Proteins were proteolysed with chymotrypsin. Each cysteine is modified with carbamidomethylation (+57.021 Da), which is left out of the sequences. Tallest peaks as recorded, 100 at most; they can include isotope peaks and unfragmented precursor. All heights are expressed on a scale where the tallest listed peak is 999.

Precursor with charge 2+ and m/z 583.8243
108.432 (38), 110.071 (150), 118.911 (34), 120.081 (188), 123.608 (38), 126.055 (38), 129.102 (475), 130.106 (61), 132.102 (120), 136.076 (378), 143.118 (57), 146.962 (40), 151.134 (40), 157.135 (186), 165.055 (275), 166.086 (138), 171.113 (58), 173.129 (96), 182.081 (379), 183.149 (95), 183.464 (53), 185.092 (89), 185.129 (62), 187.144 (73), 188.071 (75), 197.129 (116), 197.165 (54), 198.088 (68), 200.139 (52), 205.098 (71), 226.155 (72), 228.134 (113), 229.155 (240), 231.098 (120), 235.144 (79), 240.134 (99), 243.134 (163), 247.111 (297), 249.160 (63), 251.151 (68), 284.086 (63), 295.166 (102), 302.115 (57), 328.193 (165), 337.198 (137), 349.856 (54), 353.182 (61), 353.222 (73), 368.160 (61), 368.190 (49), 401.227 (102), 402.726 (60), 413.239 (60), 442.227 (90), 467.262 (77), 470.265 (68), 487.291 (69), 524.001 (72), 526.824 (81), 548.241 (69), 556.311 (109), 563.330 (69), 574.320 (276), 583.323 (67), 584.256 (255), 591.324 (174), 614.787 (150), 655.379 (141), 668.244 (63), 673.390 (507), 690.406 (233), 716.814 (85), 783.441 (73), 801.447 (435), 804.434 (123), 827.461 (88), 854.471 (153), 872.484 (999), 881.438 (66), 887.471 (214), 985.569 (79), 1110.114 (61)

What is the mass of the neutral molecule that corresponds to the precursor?
The value is 1165.634 Da, the product of (m/z − 1.00728) and 2.

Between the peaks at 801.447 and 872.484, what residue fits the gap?
Observed 71.037, residue mass 71.037, matched to alanine (A).

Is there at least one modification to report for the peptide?
Modifications to report: none.

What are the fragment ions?
182.08: y1 | 295.17: y2 | 487.29: b5 | 574.32: b6 | 673.39: b7 | 337.20: b7 2+ | 801.45: b8 | 401.23: b8 2+ | 872.48: b9 | 985.57: b10 | 470.27: b5-NH3 | 235.14: b5-H2O 2+ | 556.31: b6-H2O | 655.38: b7-H2O | 328.19: b7-H2O 2+ | 783.44: b8-H2O | 854.47: b9-H2O | 157.14: internal-AI-CO | 185.13: internal-AI | 200.14: internal-VQ-CO | 228.13: internal-VQ | 136.08: Imm-Y

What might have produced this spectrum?
KGSITSVQAIY [almost certain]

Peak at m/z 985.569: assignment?
The ion b10 accounts for m/z 985.569: the first 10 residues (KGSITSVQAI), charge 1+.

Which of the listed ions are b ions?
b5, b6, b7, b8, b9 and b10.

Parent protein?
ATP synthase subunit beta, mitochondrial (atp-2, P46561), residues 360 to 370.